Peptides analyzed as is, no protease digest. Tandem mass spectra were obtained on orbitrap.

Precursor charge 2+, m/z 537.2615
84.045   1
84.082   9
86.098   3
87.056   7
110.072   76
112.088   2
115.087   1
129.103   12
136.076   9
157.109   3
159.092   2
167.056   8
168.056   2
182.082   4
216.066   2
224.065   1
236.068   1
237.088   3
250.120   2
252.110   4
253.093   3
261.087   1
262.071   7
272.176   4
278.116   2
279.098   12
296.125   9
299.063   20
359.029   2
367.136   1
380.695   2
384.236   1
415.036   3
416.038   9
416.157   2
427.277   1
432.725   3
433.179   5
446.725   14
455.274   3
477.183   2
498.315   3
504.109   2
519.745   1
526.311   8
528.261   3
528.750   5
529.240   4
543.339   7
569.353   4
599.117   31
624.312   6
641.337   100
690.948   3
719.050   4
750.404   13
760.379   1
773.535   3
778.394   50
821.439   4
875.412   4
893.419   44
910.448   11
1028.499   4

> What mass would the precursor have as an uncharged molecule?
Computed: 1072.508 Da. Method: (m/z − 1.00728) × 2.

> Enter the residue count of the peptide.
The peptide has 10 residues.

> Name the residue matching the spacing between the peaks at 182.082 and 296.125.
The gap is 114.043, which matches asparagine (N), residue mass 114.043.

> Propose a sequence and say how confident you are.
  RVGAAADHNY (prob. 99%)

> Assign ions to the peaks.
  87.056 imm N
  110.072 imm H
  112.088 imm R-NH3
  136.076 imm Y
  182.082 y1
  252.110 int HN
  253.093 int DH
  278.116 y2-H2O
  279.098 y2-NH3
  296.125 y2
  367.136 int DHN
  380.695 b8-H2O²⁺
  384.236 b4
  416.157 y3-NH3
  427.277 a5
  433.179 y3
  446.725 b9²⁺
  455.274 b5
  498.315 a6
  526.311 b6
  528.261 precursor-H2O²⁺
  528.750 precursor-NH3²⁺
  624.312 b7-NH3
  641.337 b7
  750.404 a8
  760.379 b8-H2O
  778.394 b8
  875.412 b9-NH3

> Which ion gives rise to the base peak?
The peak at m/z 641.337 comes from b7, that is, the first 7 residues (RVGAAAD), charge 1+.

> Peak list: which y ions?
y1, y2 and y3.

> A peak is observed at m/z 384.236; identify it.
The peak at m/z 384.236 is b4: the first 4 residues (RVGA), charge 1+.